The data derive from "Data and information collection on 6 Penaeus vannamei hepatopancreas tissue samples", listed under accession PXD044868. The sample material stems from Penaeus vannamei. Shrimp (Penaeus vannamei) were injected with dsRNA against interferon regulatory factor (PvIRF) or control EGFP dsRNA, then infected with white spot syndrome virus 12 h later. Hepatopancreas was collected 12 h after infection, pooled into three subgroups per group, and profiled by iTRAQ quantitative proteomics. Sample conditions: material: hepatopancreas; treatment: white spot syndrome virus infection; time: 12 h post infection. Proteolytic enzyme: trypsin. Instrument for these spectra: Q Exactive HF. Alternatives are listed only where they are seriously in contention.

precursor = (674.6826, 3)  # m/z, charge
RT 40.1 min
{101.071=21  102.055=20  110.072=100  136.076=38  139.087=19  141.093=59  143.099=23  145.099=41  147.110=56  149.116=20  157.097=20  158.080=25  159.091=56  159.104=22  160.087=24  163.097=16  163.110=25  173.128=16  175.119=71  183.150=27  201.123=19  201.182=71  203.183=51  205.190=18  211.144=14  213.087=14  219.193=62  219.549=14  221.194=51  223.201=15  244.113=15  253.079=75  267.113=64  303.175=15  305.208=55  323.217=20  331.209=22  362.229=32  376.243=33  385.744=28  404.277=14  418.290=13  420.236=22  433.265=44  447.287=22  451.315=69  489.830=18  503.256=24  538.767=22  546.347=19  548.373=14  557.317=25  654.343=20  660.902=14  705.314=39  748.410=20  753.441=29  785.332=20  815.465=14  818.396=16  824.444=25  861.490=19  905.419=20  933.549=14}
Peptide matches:
  (itraq8)-QISN(deam)LQQSISDAEQR, high
Formula: C76[13C]7H140N25[15N]O32; Precursor mass error: -3.6 ppm; Bond coverage: 10 of 14; Source protein: Keratin, type II cytoskeletal 1 (KRT1, P04264); Location: 418-432; Taxon: Homo sapiens; Order not shown by the fragments: S3-N4, S10-D11, A12-E13
What each peak is:
m/z 175.119: y1
m/z 303.175: y2
m/z 503.256: y4
m/z 705.314: y6
m/z 818.396: y7
m/z 905.419: y8
m/z 433.265: b1
m/z 546.347: b2
m/z 748.410: b4
m/z 861.490: b5
m/z 101.071: immonium Q
m/z 102.055: immonium E